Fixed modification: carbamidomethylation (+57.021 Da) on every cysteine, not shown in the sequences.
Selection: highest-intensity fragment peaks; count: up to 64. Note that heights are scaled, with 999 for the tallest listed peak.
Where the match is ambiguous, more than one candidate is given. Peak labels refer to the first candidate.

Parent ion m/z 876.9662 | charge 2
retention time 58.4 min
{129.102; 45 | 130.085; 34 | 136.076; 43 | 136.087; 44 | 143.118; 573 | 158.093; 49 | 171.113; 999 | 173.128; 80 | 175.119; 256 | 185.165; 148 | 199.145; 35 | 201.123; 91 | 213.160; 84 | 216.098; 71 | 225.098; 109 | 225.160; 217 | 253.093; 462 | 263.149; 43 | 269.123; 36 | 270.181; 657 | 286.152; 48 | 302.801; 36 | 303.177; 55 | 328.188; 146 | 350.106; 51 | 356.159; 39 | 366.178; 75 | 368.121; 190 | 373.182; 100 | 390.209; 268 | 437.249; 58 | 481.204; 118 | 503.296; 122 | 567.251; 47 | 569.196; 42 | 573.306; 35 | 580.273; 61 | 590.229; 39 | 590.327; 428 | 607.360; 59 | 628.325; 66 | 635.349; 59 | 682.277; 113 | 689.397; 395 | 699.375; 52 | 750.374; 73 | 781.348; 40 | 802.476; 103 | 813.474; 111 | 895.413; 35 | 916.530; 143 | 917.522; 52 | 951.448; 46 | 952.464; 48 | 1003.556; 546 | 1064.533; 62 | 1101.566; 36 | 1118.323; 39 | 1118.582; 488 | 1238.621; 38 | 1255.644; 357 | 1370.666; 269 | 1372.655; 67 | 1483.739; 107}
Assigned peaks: y1 175.119, y2 303.177, y3 390.209, y4 503.296, y5 590.327, y6 689.397, y7 802.476, y8 916.530, y9 1003.556, y10 1118.582, y11 1255.644, y11²⁺ 628.325, y12 1370.666, y13 1483.739, b2 171.113, b3 270.181, b6 635.349, b7 750.374, b9 951.448, b10 1064.533, y1-NH3 158.093, y2-NH3 286.152, y3-NH3 373.182, y5-NH3 573.306, y10-NH3 1101.566, y11-NH3 1238.621, a2 143.118, a6 607.360, internal SI-CO 173.128, internal VI-CO 185.165, internal VV 199.145, internal SI 201.123, internal VI 213.160, internal SQ 216.098, internal DH-CO 225.098, internal DH 253.093, internal VID 328.188, internal IDH 366.178, internal DHD 368.121, internal IDHD 481.204
Candidate: AVVIDHDSNIVSISQR (confident, 99%)
Elemental formula: C74H125N23O26
Calculated monoisotopic mass: 1751.9166 Da
Intensity explained: 85%
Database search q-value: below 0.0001
Protein: Glycerol kinase (glpK, B4F166)
Location: 27-42
Neutral mass: 1751.918 Da
Order taken from the database: A1-V2

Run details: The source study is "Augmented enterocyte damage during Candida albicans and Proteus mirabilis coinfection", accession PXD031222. The study covers Candida albicans and Proteus mirabilis HI4320. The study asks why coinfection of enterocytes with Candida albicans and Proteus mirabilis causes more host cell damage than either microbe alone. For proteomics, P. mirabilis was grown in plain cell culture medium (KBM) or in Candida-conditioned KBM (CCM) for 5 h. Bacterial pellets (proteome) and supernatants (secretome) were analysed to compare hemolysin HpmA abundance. Experimental condition: strain: HI4320; medium: KBM cell culture medium; treatment: none (unconditioned medium); time: 5 h. Proteins were proteolysed with trypsin. The measurements were made on Q Exactive HF.